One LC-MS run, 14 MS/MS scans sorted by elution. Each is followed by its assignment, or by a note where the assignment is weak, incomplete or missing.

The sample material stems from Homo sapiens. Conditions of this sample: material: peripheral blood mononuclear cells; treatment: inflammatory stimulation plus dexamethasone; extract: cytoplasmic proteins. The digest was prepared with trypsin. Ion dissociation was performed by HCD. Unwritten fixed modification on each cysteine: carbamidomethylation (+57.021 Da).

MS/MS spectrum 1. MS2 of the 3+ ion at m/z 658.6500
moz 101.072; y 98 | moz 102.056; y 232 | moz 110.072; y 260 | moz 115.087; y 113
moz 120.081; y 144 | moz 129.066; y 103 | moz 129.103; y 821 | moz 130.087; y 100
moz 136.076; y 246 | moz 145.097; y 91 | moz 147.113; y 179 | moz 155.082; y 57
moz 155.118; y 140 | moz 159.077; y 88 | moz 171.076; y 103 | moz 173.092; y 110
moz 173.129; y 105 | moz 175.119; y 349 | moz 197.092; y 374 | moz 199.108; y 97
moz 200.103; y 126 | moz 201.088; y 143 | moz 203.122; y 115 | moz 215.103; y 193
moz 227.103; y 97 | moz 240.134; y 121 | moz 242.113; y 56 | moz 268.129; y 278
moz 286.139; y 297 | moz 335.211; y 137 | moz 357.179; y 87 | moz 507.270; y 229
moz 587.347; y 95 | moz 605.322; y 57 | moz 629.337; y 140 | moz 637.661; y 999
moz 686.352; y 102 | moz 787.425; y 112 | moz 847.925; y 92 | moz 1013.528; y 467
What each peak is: 102.056 immonium E, 129.103 y1-H2O, 130.087 y1-NH3, 147.113 y1, 197.092 b2-H2O, 215.103 b2, 268.129 b3-H2O, 286.139 b3, 357.179 b4, 507.270 y10 2+, 587.347 y6, 787.425 y8, 1013.528 y10
Matches:
1. [Acetyl]-ATAAETSASEPEAESKAGPK, 90%
Chemical formula: C81H132N22O35

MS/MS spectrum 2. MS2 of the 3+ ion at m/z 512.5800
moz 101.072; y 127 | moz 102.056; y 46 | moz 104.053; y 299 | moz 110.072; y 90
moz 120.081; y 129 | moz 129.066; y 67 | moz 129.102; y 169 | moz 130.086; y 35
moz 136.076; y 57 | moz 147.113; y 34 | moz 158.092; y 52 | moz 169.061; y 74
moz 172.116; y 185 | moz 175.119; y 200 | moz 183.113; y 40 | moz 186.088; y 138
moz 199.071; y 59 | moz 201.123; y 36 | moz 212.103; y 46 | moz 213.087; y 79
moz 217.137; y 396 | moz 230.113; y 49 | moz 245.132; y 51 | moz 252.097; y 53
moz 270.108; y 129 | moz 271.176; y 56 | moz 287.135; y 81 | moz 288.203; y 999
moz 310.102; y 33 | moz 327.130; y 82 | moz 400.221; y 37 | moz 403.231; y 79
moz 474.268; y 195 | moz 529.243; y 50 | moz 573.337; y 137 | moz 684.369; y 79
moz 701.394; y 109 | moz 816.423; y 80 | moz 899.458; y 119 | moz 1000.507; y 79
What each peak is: 101.072 immonium Q, 104.053 immonium M, 158.092 y1-NH3, 175.119 y1, 186.088 int GQ, 271.176 y2-NH3, 288.203 y2, 403.231 y3, 474.268 y4, 573.337 y5, 684.369 y6-NH3, 701.394 y6, 816.423 y7, 899.458 y8-H2O, 1000.507 y9-CH4SO
Matches:
1. [Acetyl]-MLGQM[Oxidation]TDQVADLR, 65%
2. [Acetyl]-M[Oxidation]LGQMTDQVADLR, 30%
Localization is not certain.

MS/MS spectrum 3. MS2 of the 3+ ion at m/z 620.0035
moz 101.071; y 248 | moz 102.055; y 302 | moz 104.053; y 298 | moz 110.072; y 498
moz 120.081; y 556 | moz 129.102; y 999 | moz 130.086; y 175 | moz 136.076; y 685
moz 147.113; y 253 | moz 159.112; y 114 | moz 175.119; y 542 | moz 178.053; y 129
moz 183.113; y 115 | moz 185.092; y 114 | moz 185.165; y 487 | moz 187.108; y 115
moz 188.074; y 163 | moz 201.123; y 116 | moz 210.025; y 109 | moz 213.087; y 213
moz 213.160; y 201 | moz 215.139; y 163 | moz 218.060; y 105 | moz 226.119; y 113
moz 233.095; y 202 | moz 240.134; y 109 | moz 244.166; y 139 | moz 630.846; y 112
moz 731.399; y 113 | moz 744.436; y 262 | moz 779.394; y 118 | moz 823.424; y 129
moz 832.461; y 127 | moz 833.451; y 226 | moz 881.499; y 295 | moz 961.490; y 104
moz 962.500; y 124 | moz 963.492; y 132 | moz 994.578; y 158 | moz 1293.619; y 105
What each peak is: 101.071 immonium Q, 102.055 immonium E, 110.072 immonium H, 175.119 y1, 185.165 a2, 213.160 b2, 630.846 y11 2+, 744.436 y7, 779.394 y14-NH3 2+, 823.424 y15 2+, 881.499 y8, 994.578 y9
Matches:
1. VLAQADHELHGAQLSLR, 90%
Chemical formula: C80H132N26O25

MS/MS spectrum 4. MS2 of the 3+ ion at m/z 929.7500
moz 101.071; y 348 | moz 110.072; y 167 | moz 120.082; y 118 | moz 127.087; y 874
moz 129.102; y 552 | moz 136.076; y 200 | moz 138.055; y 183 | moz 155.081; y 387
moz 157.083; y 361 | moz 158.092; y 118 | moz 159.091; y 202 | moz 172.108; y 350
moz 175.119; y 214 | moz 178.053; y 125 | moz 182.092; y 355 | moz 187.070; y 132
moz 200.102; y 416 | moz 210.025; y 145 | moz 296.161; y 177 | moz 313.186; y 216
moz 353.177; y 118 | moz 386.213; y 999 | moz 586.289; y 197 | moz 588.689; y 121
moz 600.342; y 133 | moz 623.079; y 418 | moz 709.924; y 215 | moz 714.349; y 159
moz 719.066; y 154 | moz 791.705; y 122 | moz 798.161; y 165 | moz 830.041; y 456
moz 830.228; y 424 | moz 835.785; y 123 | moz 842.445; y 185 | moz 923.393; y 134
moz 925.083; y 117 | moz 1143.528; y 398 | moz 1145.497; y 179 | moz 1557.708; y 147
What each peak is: 101.071 a1, 127.087 int PG-CO, 155.081 int PG, 158.092 y1-NH3, 159.091 immonium W, 172.108 a2, 175.119 y1, 182.092 b2-H2O, 187.070 int GE, 200.102 b2, 296.161 b3-NH3, 313.186 b3, 353.177 b4-NH3, 386.213 y4, 586.289 y6, 714.349 y7, 842.445 y8, 1143.528 y11, 1145.497 y21 2+, 1557.708 y14
Matches:
1. QALGQGGEEQ[Deamidated]ACWEVGEDKQAEPGGR, 55%
2. QALGQGGEEQACWEVGEDKQAEPGGR as its M+1 isotope, 25%
3. QALGQ[Deamidated]GGEEQACWEVGEDKQAEPGGR, 10%

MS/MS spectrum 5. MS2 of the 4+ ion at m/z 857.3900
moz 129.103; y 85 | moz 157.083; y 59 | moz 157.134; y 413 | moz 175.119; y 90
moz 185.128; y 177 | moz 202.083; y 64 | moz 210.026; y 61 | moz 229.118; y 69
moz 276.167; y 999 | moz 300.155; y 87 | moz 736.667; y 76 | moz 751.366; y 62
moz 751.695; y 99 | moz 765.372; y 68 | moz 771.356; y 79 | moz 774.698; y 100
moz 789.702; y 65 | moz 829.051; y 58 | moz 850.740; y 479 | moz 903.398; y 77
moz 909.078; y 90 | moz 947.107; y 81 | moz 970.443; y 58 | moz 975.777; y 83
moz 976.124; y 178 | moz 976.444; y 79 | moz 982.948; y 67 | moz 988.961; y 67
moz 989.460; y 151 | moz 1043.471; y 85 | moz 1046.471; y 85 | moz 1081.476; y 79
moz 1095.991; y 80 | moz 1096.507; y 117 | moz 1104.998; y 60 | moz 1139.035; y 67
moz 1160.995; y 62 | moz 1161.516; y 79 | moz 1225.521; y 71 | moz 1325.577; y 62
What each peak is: 157.134 a2, 175.119 y1, 185.128 b2, 229.118 int LD, 276.167 y2, 300.155 b3, 751.366 y20 3+, 751.695 y20 3+ iso1, 771.356 y13 2+, 789.702 y21 3+, 909.078 y24 3+, 975.777 y26 3+, 982.948 b19-H2O 2+, 989.460 y8, 1081.476 y29 3+
Matches:
1. ALDSN[Deamidated]SLENDDLSAPGREPGHFNPESREDTR, 45%
2. ALDSNSLEN[Deamidated]DDLSAPGREPGHFNPESREDTR, 35%
3. ALDSNSLENDDLSAPGREPGHFN[Deamidated]PESREDTR, 5%
Localization is not certain.

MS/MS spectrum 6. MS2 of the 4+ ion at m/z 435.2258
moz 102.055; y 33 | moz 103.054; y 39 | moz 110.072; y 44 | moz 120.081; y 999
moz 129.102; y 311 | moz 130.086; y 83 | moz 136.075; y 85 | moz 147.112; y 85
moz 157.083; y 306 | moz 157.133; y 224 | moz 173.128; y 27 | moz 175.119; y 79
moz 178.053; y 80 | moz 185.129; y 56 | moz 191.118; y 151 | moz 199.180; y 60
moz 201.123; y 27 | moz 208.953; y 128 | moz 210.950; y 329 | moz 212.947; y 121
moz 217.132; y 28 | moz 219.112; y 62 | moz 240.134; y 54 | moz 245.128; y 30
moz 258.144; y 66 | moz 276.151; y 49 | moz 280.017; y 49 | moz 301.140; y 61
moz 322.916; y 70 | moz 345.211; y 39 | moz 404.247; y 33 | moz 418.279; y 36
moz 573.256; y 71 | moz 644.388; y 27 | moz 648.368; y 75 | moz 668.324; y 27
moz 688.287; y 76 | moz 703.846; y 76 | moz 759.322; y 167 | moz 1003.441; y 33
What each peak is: 102.055 immonium E, 120.081 immonium F, 129.102 y1-H2O, 130.086 y1-NH3, 147.112 y1, 191.118 a2, 219.112 b2, 258.144 y2-H2O, 276.151 y2, 404.247 y3, 648.368 y5, 668.324 y11 2+, 703.846 y12 2+
Matches:
1. FAIADATREDPFKEK, 99%
Chemical formula: C78H120N20O25

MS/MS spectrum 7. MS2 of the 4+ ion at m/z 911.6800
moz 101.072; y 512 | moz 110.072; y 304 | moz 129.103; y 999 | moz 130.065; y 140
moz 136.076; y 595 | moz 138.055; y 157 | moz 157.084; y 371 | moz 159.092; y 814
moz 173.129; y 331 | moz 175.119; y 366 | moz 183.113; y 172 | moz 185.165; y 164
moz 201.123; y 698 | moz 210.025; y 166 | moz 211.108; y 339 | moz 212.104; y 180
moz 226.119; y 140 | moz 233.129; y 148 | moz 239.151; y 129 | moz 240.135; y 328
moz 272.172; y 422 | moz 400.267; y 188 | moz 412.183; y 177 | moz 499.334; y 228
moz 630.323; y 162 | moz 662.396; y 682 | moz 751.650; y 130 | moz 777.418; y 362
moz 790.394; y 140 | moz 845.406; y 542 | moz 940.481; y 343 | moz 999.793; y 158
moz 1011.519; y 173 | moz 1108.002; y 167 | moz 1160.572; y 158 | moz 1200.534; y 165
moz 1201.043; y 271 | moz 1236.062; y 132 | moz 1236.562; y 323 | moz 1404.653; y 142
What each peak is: 101.072 immonium Q, 110.072 immonium H, 136.076 immonium Y, 159.092 immonium W, 175.119 y1, 201.123 a2, 211.108 b2-H2O, 212.104 int PN, 272.172 y2, 400.267 y3, 412.183 int PNAE, 499.334 y4, 630.323 b5-H2O, 662.396 y5, 777.418 y6, 940.481 y7, 1108.002 y17 2+, 1160.572 y9, 1201.043 y18 2+, 1236.562 y19 2+
Matches:
1. EVQKYPNAELAWCQEEHKN[Deamidated]QGYYDYVKPR, 40%
2. EVQKYPNAELAWCQEEHKNQ[Deamidated]GYYDYVKPR, 25%
3. EVQKYPNAELAWCQ[Deamidated]EEHKNQGYYDYVKPR, 15%
4. EVQKYPNAELAWCQEEHKNQGYYDYVKPR as its M+1 isotope, 5%

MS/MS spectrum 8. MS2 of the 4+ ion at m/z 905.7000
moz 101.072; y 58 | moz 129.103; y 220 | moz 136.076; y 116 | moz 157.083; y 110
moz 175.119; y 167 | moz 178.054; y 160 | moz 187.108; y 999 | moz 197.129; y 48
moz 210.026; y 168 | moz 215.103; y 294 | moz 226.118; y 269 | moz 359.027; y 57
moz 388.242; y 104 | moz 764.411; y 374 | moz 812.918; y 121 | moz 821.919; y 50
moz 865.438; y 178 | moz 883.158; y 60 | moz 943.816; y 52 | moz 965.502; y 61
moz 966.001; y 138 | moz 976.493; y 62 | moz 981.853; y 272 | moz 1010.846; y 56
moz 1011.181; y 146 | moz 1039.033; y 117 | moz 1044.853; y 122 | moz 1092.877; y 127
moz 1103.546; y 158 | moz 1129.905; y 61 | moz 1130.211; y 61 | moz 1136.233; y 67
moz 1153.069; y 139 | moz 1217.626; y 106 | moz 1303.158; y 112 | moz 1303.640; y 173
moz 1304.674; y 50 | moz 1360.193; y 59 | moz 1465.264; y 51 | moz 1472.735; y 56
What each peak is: 101.072 immonium Q, 175.119 y1, 187.108 a2, 215.103 b2, 226.118 int PQ, 764.411 y13 2+, 812.918 y14-H2O 2+, 821.919 y14 2+, 865.438 y15 2+, 965.502 y17 2+, 966.001 y17 2+ iso1, 981.853 y26 3+, 1010.846 y27 3+, 1011.181 y27 3+ iso1, 1039.033 y18 2+, 1103.546 y19 2+, 1153.069 y20 2+, 1303.158 y23 2+
Matches:
1. DVEGSTSPQIGDKVEFSISDKQRPGQQVATCVR as its M+1 isotope, 75%
2. DVEGSTSPQ[Deamidated]IGDKVEFSISDKQRPGQQVATCVR, 15%
A deamidated peptide is hard to tell from a heavier isotope of the unmodified one.

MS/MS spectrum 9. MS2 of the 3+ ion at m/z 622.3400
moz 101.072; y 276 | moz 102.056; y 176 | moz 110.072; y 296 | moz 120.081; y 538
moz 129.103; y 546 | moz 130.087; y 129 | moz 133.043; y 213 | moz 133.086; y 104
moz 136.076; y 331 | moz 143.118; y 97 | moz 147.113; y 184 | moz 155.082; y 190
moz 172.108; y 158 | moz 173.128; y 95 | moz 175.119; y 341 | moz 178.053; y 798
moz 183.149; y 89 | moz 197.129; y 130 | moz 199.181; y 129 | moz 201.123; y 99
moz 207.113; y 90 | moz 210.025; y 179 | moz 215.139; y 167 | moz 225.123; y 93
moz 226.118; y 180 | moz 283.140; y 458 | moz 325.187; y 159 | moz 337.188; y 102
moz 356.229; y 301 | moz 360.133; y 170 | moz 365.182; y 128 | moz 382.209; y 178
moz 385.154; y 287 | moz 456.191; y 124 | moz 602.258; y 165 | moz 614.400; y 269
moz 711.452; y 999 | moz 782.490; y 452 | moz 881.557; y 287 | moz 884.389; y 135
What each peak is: 101.072 immonium Q, 102.056 a1, 133.043 immonium C(cam), 175.119 y1, 215.139 a2, 225.123 b2-H2O, 226.118 int APG, 283.140 int QPG, 325.187 int VAPG, 356.229 y7 2+, 360.133 int CAQ, 382.209 int PGQV, 385.154 b3-H2O, 456.191 b4-H2O, 602.258 b5, 614.400 y6, 711.452 y7, 782.490 y8, 881.557 y9, 884.389 b8
Matches:
1. ELCAQPGQVVAPGAVLVR as its M+1 isotope, 85%
Chemical formula: C81H138N24O24S

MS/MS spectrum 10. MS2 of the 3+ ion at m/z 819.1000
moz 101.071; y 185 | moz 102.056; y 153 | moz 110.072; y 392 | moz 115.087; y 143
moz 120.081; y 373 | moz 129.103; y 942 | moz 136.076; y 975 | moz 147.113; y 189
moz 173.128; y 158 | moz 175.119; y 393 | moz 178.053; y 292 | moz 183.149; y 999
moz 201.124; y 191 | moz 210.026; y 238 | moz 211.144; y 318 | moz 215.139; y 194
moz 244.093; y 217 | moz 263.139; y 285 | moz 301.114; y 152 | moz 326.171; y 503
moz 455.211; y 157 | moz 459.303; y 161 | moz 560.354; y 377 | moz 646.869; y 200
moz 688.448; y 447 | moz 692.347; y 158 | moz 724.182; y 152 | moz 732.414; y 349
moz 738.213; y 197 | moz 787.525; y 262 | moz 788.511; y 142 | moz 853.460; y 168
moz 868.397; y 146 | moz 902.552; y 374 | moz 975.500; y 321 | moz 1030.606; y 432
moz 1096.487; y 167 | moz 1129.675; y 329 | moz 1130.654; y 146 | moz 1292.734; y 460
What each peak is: 101.071 immonium Q, 102.056 immonium E, 136.076 immonium Y, 175.119 y1, 301.114 int NEG, 326.171 int PLD, 455.211 int PLDE, 459.303 y4, 560.354 y5, 646.869 y11 2+, 688.448 y6, 787.525 y7, 853.460 y15 2+, 902.552 y8, 975.500 y17 2+, 1030.606 y9, 1129.675 y10, 1292.734 y11
Matches:
1. [Gln->pyro-Glu]-QAIPLDENEGIYVQDVKTGKVR, 99%
Chemical formula: C108H175N29O36

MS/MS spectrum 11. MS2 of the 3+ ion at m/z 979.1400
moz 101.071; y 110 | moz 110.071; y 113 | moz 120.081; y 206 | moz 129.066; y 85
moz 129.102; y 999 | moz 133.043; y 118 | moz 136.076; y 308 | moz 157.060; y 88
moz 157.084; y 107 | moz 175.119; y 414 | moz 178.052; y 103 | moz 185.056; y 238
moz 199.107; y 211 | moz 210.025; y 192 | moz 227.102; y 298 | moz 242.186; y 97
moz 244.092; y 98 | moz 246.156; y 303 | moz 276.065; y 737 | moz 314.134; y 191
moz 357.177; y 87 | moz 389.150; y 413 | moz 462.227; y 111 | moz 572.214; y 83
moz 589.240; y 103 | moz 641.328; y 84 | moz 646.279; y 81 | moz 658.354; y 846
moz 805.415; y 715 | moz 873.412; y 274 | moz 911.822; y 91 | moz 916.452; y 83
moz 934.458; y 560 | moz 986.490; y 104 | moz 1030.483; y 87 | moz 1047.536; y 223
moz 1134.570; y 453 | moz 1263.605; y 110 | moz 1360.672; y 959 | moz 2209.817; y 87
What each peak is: 120.081 immonium F, 133.043 a1, 175.119 y1, 199.107 int PE-CO, 227.102 int PE, 242.186 int LK, 244.092 int EN, 246.156 y2, 276.065 b2, 314.134 int PES, 357.177 int ENL, 389.150 b3, 462.227 y4, 641.328 y6-NH3, 646.279 b5, 658.354 y6, 805.415 y7, 873.412 b7, 916.452 y8-H2O, 934.458 y8, 986.490 b8, 1047.536 y9, 1134.570 y10, 1263.605 y11, 1360.672 y12
Matches:
1. CDLKENLLKDNCAPESIEFPVSEAR as its M+1 isotope, 90%
Chemical formula: C124H200N34O44S2

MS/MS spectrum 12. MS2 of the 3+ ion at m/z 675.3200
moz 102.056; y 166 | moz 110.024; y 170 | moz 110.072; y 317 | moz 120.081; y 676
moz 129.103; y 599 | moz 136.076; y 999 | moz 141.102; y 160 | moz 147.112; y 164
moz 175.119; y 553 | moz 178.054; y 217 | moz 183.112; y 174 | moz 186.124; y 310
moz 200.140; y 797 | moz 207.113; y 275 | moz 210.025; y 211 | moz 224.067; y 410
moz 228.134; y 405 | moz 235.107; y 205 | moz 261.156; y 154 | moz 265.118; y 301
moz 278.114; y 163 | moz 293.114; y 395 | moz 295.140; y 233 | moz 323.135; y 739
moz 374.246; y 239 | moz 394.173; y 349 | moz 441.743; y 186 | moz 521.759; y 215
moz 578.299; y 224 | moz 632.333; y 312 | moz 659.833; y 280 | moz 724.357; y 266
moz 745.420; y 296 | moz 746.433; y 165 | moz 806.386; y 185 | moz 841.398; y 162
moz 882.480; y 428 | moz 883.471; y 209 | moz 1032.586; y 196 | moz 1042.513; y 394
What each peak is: 102.056 immonium E, 110.072 immonium H, 136.076 immonium Y, 175.119 y1, 374.246 y3, 441.743 y7 2+, 521.759 y8 2+, 578.299 y9 2+, 632.333 y5, 659.833 y10 2+, 724.357 y11 2+, 745.420 y6, 841.398 y13 2+, 882.480 y7, 1042.513 y8
Matches:
1. QN[Deamidated]VAYEYLCHLEEAKR, 90%
Chemical formula: C88H134N24O29S

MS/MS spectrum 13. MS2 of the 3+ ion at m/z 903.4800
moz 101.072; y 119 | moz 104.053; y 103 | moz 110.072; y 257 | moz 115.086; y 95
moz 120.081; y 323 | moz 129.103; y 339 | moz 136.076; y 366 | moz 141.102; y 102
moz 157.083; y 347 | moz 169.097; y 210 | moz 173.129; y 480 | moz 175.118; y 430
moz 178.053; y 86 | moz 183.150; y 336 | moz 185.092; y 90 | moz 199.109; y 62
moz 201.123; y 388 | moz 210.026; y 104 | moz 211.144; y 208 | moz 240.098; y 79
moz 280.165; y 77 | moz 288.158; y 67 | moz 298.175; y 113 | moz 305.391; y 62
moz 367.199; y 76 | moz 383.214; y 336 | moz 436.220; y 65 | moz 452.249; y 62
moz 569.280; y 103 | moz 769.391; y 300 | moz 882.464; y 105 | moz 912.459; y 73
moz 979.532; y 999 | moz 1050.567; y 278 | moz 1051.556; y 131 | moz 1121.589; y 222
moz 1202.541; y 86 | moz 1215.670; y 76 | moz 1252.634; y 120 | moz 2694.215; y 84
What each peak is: 101.072 immonium Q, 104.053 immonium M, 110.072 immonium H, 136.076 immonium Y, 141.102 int PA-CO, 169.097 int PA, 173.129 a2, 175.118 y1, 183.150 int PL-CO, 185.092 int SP, 201.123 b2, 211.144 int PL, 280.165 int LSP-H2O, 288.158 b3, 298.175 int LSP, 367.199 b4-H2O, 383.214 y3, 569.280 y5, 769.391 y7, 882.464 y8, 979.532 y9, 1050.567 y10, 1121.589 y11, 1252.634 y12
Matches:
1. SLSPSLLGYQQPALMAAPLSLADAHR as its M+1 isotope, 90%
Chemical formula: C120H195N33O36S

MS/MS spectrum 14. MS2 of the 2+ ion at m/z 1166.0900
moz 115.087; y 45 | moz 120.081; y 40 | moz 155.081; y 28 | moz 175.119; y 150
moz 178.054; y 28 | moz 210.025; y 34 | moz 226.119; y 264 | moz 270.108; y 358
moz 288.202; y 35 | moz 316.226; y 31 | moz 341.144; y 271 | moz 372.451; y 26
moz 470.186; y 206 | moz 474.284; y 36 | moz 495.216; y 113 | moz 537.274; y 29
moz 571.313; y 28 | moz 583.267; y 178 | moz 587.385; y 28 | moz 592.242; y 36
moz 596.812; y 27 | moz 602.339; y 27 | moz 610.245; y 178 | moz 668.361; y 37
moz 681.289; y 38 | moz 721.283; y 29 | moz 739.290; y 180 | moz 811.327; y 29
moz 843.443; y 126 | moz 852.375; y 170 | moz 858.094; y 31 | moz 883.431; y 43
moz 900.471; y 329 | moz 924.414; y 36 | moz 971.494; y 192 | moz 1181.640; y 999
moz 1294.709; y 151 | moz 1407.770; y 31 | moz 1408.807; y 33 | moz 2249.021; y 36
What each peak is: 155.081 int PG, 175.119 y1, 226.119 int PQ, 270.108 int PGD, 288.202 y2, 341.144 int DPQ, 470.186 int PQDE, 474.284 y3, 495.216 int PGDPQ, 583.267 int PQDEL, 602.339 y4, 610.245 int PGDPQD, 843.443 y7, 883.431 y8-NH3, 900.471 y8, 971.494 y9, 1181.640 y11, 1294.709 y12
Matches:
1. [Carbamyl]-AAPGDPQDELLPLAGPGSQWLR, 90%
Chemical formula: C103H159N29O33